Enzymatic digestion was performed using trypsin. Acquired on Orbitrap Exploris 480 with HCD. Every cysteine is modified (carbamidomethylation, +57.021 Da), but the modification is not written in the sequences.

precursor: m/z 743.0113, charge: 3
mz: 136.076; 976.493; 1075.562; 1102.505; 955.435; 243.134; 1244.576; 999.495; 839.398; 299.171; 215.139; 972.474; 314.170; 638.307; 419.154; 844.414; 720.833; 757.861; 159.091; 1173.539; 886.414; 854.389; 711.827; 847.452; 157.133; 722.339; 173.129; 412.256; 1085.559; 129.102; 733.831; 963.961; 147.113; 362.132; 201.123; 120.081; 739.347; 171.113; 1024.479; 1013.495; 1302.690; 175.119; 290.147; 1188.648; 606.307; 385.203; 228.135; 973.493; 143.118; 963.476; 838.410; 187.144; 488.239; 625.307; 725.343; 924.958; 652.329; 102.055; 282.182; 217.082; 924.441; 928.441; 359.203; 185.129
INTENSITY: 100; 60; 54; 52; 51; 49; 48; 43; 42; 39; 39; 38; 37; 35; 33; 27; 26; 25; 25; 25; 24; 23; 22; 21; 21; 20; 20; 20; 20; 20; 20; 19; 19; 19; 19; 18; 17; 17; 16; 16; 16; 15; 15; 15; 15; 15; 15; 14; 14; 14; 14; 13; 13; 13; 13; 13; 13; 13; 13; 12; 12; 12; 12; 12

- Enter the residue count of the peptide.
  Residue count: 19.

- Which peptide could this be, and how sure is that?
  ESYGLYACNGILFNHESPR (prob. 0.98)

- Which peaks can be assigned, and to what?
  * 136.076 = imm Y
* 999.495 = y8
* 839.398 = y14²⁺
* 419.154 = b4-H2O
* 757.861 = y13²⁺
* 886.414 = y7
* 722.339 = y12²⁺
* 362.132 = b3-H2O
* 120.081 = imm F
* 739.347 = y6
* 175.119 = y1
* 488.239 = y4
* 625.307 = y5
* 102.055 = a1
* 217.082 = b2
* 924.441 = y16²⁺
* 359.203 = y3
Probably mixed in: LEAAFTSDLGGYDK [z=2] - y1 147.113, b2 243.134, b3 314.170, y6 652.329, y8 854.389, y9 955.435, y10 1102.505, y11 1173.539, y12 1244.576